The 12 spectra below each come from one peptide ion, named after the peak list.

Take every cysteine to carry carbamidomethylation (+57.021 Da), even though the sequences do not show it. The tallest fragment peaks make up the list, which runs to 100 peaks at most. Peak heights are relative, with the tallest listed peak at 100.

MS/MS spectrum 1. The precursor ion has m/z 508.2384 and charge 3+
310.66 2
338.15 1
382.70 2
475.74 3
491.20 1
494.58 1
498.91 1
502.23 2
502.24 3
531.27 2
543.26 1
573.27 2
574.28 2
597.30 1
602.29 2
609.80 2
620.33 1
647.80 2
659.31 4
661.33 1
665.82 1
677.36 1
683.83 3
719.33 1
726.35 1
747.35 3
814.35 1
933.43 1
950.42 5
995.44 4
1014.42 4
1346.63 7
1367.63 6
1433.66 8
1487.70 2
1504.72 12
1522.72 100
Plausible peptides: {"ASEREWSGSSDRR": "90%"}
Fragment annotation: y5²⁺ 310.66 | y12²⁺ 726.35 | b5 573.27 | y5-H2O 602.29 | y7-NH3 747.35 | y8-NH3 933.43 | y11-H2O 1346.63 | y12-H2O 1433.66 | parent-H2O³⁺ 502.23

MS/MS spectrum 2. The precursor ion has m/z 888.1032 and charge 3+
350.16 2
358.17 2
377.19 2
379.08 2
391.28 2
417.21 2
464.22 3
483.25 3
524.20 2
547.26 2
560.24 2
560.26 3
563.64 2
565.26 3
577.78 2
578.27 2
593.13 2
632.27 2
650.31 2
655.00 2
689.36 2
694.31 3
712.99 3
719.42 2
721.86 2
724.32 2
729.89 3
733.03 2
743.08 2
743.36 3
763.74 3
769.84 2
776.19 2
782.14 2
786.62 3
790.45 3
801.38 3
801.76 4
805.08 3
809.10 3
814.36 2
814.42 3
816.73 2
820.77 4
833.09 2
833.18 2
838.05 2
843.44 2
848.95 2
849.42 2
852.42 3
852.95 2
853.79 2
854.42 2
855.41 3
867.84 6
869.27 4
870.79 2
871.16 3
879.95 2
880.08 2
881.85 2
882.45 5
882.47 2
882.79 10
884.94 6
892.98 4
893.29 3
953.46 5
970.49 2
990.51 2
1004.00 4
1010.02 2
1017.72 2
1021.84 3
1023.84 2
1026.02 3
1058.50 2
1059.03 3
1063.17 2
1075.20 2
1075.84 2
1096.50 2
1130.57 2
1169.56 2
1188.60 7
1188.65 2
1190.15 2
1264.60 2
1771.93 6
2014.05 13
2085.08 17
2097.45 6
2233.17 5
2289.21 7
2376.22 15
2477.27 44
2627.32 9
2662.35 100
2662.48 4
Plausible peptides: {"NATSGFATENIVSEHGEKAPNVVYK": "85%"}
Fragment annotation: y6 719.42 | y7 790.45 | y18 2014.05 | y19 2085.08 | y21 2289.21 | y22 2376.22 | y22²⁺ 1188.60 | y23 2477.27 | b6 578.27 | b6-H2O 560.26 | b7-NH3 632.27 | parent-NH3³⁺ 882.45 | parent 2662.35

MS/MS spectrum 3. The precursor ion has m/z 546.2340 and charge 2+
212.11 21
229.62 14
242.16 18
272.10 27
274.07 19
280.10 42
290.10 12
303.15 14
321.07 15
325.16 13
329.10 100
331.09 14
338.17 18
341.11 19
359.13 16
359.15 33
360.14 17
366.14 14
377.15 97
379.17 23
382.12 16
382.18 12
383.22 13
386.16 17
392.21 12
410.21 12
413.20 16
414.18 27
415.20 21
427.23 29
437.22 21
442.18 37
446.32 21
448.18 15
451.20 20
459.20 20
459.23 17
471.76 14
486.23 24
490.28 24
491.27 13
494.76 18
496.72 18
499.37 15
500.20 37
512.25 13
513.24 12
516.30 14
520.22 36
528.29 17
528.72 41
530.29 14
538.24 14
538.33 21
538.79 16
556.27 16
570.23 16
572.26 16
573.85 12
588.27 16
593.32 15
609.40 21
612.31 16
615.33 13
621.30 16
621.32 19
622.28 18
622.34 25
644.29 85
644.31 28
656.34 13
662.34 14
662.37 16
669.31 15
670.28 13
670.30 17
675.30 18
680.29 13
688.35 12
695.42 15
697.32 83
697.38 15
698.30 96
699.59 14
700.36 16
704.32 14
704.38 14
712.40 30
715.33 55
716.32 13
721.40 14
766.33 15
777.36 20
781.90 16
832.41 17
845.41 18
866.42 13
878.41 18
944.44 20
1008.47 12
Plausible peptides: {"QCGLANAPTC": "90%"}
Fragment annotation: y2 280.10 | y3 377.15 | b4 459.20 | b6 644.29 | y3-H2O 359.13 | b4-NH3 442.18 | b7-H2O 697.32 | b7-NH3 698.30

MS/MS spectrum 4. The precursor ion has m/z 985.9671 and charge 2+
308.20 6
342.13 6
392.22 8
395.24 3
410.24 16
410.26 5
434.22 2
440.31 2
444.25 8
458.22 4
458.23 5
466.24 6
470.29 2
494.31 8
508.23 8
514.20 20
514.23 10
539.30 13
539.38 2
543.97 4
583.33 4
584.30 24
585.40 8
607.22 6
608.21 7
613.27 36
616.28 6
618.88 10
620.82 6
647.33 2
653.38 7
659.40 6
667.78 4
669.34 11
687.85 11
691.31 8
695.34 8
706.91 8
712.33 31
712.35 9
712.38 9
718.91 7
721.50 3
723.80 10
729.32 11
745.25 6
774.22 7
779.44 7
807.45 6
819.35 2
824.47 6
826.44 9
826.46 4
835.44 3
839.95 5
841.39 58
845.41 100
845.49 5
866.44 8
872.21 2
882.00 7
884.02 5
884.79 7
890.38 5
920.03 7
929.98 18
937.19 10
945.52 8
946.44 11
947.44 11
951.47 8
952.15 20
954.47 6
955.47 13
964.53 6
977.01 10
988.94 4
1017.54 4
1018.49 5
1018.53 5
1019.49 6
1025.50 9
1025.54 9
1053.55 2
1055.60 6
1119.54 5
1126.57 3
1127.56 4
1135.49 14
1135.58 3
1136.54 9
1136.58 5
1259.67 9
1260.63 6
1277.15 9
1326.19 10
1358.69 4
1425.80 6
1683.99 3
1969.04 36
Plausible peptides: {"(ac)-MEPNVVEIATPPAASCSR": "90%"}
Fragment annotation: y8 845.41 | y9 946.44 | y13 1358.69 | b4 514.20 | b5 613.27 | b6 712.33 | b7 841.39 | b8 954.47 | b9 1025.50 | b10 1126.57 | y16-NH3²⁺ 826.44 | int(PNVV) 410.24 | y9 isotope 947.44

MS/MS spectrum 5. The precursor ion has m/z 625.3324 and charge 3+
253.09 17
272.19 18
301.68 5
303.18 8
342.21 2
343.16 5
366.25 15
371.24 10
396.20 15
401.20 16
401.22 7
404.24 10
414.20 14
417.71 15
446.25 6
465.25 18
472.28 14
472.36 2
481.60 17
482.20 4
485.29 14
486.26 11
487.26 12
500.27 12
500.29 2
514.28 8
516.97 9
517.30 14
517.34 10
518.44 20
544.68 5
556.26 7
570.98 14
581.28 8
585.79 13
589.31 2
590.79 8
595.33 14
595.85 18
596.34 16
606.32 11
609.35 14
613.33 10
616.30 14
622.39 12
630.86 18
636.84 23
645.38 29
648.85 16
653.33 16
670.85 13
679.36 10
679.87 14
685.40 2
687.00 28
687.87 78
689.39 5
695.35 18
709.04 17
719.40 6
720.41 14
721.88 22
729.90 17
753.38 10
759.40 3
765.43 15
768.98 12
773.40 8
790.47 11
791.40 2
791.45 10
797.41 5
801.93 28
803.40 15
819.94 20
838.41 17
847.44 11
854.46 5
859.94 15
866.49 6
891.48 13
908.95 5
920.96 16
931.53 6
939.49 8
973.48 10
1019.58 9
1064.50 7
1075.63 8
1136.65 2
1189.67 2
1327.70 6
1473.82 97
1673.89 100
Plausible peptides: {"SLAEVNAGGIATAIQHHGK": "90%"}
Fragment annotation: y5 606.32 | y6 719.40 | y8 891.48 | y8²⁺ 446.25 | y12 1189.67 | y12²⁺ 595.33 | y14²⁺ 687.87 | y15 1473.82 | y16²⁺ 801.93 | y17 1673.89 | b4 401.20 | b5 500.27 | y7-NH3 773.40 | y14-NH3²⁺ 679.36 | a5 472.28 | int(EVN) 343.16 | int(AEVN) 414.20

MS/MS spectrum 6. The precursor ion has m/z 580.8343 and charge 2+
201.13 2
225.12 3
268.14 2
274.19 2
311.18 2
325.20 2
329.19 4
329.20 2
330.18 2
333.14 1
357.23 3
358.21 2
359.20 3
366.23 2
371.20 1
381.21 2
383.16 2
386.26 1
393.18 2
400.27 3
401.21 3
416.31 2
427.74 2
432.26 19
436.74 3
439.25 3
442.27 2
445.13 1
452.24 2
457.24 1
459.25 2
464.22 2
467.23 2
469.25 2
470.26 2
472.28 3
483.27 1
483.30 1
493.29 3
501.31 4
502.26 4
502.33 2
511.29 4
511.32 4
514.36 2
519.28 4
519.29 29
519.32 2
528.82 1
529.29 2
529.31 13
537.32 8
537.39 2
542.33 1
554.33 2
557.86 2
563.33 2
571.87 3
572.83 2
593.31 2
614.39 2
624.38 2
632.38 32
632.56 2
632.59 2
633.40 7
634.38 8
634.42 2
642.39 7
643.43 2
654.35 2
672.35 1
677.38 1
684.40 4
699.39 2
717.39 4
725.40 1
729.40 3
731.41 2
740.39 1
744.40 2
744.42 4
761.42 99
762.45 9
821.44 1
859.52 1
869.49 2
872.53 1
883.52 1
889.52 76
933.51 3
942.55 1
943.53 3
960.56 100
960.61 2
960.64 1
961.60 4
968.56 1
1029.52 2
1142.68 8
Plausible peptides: {"SIAKELSGTVR": "99%"}
Fragment annotation: y2 274.19 | y4 432.26 | y5 519.29 | y6 632.38 | y7 761.42 | y7²⁺ 381.21 | y8 889.52 | y9 960.56 | y10²⁺ 537.32 | b4 400.27 | b5 529.31 | b6 642.39 | y3-H2O 357.23 | y3-NH3 358.21 | y5-NH3 502.26 | y7-NH3 744.40 | y8-NH3²⁺ 436.74 | y9-H2O 942.55 | y9-NH3 943.53 | y10-NH3²⁺ 528.82 | b5-H2O 511.29 | b6-H2O 624.38 | b9-H2O 869.49 | b10-H2O 968.56 | a5 501.31 | int(LSGT) 359.20 | int(IAKE) 442.27

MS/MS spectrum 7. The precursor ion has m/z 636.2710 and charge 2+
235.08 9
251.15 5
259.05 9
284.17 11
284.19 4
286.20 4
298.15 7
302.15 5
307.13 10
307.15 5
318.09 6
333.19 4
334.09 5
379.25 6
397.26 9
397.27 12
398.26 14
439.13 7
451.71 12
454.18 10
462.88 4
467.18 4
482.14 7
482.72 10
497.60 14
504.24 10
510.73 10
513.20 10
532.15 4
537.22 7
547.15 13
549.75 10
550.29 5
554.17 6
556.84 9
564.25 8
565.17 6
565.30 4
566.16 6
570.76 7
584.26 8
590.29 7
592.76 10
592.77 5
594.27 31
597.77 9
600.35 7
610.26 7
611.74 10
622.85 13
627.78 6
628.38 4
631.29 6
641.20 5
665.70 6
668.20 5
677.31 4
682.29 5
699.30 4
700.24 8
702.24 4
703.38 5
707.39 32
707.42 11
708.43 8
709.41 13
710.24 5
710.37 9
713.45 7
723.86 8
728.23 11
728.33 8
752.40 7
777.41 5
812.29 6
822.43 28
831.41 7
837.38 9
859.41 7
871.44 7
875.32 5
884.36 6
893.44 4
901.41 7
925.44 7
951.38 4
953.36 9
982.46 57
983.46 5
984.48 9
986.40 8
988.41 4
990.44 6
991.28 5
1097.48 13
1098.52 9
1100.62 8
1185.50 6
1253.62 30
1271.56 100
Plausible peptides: {"SSDCDYFLHK": "99%"}
Fragment annotation: y2 284.17 | y3 397.26 | y5 707.39 | y7 982.46 | y8 1097.48 | y9²⁺ 592.76 | b6 728.23 | y7-H2O²⁺ 482.72 | b5-H2O 547.15 | y7 isotope 983.46

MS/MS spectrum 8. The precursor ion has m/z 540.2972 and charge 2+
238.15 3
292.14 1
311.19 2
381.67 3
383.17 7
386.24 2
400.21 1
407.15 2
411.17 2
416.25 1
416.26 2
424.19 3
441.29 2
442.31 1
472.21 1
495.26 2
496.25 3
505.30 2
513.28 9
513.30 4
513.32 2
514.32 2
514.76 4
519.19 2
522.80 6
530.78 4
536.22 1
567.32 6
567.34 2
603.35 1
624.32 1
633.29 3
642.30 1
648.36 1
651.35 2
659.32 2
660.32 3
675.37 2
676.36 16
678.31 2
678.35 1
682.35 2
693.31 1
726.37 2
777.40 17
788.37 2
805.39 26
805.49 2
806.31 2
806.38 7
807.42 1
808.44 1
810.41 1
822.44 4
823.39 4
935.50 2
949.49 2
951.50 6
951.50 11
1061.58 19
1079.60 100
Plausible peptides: {"IRQDYEKK": "98%"}
Fragment annotation: y4 567.32 | y5 682.35 | y6 810.41 | b4 513.28 | b6 805.39 | y3-H2O 386.24 | y7-NH3 949.49 | b4-NH3 496.25 | b5-NH3 659.32 | b6-NH3 788.37 | a6 777.40 | parent 1079.60

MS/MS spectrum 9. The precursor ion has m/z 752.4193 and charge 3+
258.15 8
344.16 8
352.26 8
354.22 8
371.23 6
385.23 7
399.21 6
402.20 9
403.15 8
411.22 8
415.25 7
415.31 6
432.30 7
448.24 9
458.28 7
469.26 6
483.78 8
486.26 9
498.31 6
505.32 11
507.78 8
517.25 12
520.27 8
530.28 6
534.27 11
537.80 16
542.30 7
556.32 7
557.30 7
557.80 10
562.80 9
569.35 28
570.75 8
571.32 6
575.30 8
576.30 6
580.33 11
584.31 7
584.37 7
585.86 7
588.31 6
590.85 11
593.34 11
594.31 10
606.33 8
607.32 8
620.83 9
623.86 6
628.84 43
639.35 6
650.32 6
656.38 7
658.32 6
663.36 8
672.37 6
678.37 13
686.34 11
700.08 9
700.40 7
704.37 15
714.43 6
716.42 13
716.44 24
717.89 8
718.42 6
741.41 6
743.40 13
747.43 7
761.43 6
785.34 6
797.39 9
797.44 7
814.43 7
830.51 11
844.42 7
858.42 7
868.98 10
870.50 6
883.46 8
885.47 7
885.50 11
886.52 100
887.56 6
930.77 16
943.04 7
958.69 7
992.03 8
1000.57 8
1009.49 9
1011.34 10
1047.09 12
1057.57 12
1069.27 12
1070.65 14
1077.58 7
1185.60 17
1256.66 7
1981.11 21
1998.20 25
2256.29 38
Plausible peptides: {"TGVLDEKAAATQALGLFALHTK": "99%"}
Fragment annotation: y3 385.23 | y4 498.31 | y5 569.35 | y6 716.42 | y7²⁺ 415.25 | y8 886.52 | y10 1070.65 | y17²⁺ 885.50 | y18²⁺ 943.04 | b3 258.15 | b4 371.23 | b5 486.26 | b7 743.40 | b8 814.43 | b9 885.47 | b11 1057.57 | b12 1185.60 | b13 1256.66 | b13²⁺ 628.84 | y11-H2O²⁺ 590.85 | y19-NH3 1981.11 | b8-NH3²⁺ 399.21 | b11-H2O²⁺ 520.27 | b12-H2O²⁺ 584.31 | b16-H2O²⁺ 761.43 | int(FALH) 469.26

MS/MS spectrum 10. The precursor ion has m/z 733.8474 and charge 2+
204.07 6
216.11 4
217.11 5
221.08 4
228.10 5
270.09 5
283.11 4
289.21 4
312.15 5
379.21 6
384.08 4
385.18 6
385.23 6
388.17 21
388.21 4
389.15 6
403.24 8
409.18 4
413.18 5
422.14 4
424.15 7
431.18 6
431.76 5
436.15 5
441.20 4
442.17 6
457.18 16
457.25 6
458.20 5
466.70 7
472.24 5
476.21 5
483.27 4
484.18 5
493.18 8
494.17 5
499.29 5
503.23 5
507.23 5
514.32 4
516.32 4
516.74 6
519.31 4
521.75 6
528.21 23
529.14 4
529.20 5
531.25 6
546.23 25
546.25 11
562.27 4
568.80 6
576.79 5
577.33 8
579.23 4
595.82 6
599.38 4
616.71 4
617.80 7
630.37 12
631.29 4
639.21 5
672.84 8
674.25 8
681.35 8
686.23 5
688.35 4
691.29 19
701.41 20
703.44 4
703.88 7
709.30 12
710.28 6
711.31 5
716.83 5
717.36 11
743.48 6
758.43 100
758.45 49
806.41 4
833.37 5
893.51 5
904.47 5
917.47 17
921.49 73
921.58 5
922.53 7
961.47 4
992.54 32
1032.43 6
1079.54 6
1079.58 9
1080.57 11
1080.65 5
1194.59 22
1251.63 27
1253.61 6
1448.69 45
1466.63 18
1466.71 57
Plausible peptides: {"SQGDSAYGANLEVR": "90%"}
Fragment annotation: y3 403.24 | y4 516.32 | y5 630.37 | y6 701.41 | y7 758.43 | y8 921.49 | y9 992.54 | y10 1079.58 | y11 1194.59 | y12 1251.63 | b6 546.23 | y3-H2O 385.23 | y4-NH3 499.29 | y8-NH3 904.47 | y12-NH3²⁺ 617.80 | b5-H2O 457.18 | b6-H2O 528.21 | b6-NH3 529.20 | b7-H2O 691.29 | parent 1466.71

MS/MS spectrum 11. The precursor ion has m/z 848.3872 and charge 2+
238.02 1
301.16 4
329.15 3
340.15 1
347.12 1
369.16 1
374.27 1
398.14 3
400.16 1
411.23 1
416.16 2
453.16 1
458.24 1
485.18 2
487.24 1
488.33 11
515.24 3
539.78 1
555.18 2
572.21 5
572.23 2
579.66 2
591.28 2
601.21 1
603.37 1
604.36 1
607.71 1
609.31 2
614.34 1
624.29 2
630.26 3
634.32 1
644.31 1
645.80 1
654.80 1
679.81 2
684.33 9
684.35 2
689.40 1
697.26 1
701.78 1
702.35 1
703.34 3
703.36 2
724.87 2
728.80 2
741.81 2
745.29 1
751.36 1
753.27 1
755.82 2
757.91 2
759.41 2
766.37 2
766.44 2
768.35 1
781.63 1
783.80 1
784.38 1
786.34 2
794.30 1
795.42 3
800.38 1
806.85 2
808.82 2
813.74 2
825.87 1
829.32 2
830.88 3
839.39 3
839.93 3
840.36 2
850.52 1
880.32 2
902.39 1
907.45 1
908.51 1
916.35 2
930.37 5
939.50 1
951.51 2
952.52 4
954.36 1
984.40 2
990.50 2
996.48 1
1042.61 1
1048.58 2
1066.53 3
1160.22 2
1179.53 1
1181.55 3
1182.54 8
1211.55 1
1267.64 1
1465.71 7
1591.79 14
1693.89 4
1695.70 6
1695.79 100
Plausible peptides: {"GGDVWDDGGAYDNVKK": "90%"}
Fragment annotation: y3 374.27 | y4 488.33 | y9 951.51 | y10 1066.53 | y11 1181.55 | y11²⁺ 591.28 | y12²⁺ 684.33 | b4 329.15 | b5 515.24 | b6 630.26 | b7 745.29 | b10 930.37 | a4 301.16 | a5 487.24 | parent-H2O²⁺ 839.39 | parent 1695.79

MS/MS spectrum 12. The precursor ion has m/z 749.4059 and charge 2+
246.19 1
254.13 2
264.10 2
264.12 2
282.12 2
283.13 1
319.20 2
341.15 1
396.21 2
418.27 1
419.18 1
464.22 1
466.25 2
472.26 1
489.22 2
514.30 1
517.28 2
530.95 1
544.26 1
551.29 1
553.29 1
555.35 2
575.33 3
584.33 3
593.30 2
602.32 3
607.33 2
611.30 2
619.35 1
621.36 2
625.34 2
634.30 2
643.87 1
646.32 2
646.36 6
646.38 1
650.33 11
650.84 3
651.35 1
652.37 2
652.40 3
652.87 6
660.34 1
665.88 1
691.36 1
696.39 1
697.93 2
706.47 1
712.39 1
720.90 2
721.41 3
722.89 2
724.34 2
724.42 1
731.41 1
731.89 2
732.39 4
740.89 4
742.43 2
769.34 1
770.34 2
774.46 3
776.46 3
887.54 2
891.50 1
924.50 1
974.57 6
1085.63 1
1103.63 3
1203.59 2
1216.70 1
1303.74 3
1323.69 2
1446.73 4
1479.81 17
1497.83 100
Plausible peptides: {"GHSLESIKASIEAR": "90%"}
Fragment annotation: y6 646.36 | y7 774.46 | y8 887.54 | y9 974.57 | y10 1103.63 | y11 1216.70 | y12 1303.74 | y12²⁺ 652.37 | y13²⁺ 720.90 | b3 282.12 | b6 611.30 | b13 1323.69 | y10-H2O 1085.63 | y13-NH3²⁺ 712.39 | b3-H2O 264.12 | a3 254.13 | parent-NH3²⁺ 740.89 | parent 1497.83

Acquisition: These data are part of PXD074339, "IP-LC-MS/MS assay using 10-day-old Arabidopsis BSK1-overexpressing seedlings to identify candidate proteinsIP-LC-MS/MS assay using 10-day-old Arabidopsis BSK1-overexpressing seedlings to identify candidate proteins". Source organism: Arabidopsis thaliana. The proteins underwent trypsin digestion. Acquired on timsTOF Pro with CID.